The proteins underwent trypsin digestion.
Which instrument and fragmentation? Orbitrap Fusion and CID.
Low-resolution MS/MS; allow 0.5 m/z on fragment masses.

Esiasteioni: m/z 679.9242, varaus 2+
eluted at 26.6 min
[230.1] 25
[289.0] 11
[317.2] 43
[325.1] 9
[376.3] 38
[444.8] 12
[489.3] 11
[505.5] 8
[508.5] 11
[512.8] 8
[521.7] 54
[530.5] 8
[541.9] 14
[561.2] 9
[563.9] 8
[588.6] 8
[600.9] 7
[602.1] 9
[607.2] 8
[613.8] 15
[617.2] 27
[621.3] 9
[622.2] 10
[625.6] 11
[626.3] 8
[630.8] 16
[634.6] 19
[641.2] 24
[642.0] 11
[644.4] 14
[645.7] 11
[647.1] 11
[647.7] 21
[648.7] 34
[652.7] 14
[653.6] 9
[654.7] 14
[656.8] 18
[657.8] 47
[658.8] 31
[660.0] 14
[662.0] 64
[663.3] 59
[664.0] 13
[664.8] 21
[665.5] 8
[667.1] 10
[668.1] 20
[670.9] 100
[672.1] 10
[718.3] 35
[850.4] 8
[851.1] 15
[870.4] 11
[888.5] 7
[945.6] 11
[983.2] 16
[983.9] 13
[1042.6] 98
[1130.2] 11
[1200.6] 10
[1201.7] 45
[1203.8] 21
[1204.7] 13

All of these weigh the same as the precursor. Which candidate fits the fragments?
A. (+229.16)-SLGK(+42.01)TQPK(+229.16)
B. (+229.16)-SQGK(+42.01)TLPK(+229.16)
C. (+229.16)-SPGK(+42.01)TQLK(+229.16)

Chosen: C ((+229.16)-SPGK(+42.01)TQLK(+229.16)). b and y ions matched in the spectrum: 7 for A, 7 for B and 13 for C.

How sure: 99%
Peaks accounted for: a(1) at 289.0 | b(1) at 317.2 | y(1) at 376.3 | y(5)^2 at 444.8 | y(2) at 489.3 | y(7)-18^2 at 512.8 | y(7)^2 at 521.7 | y(3) at 617.2 | b(4) at 641.2 | b(4)+i at 642.0 | precursor-18^2 at 670.9 | y(4) at 718.3 | b(6) at 870.4 | y(5) at 888.5 | y(6) at 945.6 | y(7) at 1042.6